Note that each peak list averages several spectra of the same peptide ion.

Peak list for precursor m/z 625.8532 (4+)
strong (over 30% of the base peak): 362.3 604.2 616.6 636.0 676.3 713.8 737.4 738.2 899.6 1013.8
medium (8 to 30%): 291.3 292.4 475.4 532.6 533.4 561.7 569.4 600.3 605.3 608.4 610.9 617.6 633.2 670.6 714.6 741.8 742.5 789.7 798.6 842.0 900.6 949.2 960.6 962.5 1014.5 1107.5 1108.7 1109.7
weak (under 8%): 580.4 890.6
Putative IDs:
#1 [+144.1021]-K[+144.1021]FETLSYLPDLSDVELAK[+144.1021], probability 99%
Monoisotopic mass: 2499.3838 Da
Explained intensity: 35%
Bond coverage: 9 of 17
Interpreted peaks: 899.6 = b(13)++, 636.0 = b(8)++, 1013.8 = b(15)++, 362.3 = y(2)+, 604.2 = y(4)+, 291.3 = y(1)+, 798.6 = b(11)++, 475.4 = y(3)+, 949.2 = b(14)++, 842.0 = b(12)++, 741.8 = b(10)++, 789.7 = b(11)-H2O++

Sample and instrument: Sample from Arabidopsis thaliana. The method of fragmentation was CID. The fragment scans are low resolution (about ±0.5 m/z).